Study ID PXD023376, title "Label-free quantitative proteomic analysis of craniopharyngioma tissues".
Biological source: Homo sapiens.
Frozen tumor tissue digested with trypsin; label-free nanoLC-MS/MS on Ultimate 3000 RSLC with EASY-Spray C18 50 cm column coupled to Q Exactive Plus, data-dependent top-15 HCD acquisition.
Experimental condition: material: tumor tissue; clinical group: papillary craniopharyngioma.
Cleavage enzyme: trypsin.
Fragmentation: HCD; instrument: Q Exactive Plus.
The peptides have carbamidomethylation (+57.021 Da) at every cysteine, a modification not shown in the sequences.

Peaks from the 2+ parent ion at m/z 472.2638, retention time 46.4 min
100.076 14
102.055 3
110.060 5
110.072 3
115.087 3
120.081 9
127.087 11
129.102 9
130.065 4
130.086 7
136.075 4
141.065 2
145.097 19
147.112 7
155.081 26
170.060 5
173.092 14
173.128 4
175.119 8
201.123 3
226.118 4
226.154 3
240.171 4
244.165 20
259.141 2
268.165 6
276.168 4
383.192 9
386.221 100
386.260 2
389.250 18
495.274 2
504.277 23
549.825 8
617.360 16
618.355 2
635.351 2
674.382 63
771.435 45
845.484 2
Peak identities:
175.12  y1 +R
276.17  y2 +T
389.25  y3 +L
504.28  y4 +D
617.36  y5 +I
674.38  y6 +G
771.44  y7 +P
386.22  y7++
173.09  b2 +AT
259.14  y2-NH3
155.08  b2-H2O
145.10  a2
268.17  PGI internal
383.19  PGID internal
Top hit: ATPGIDLTR (confident, 99%)
Elemental formula: C40H70N12O14 | Calculated mass: 942.5134 Da | Matched intensity: 71% | Cleavages seen: 7 of 8 | Species: Homo sapiens | Precursor neutral mass: 942.513 Da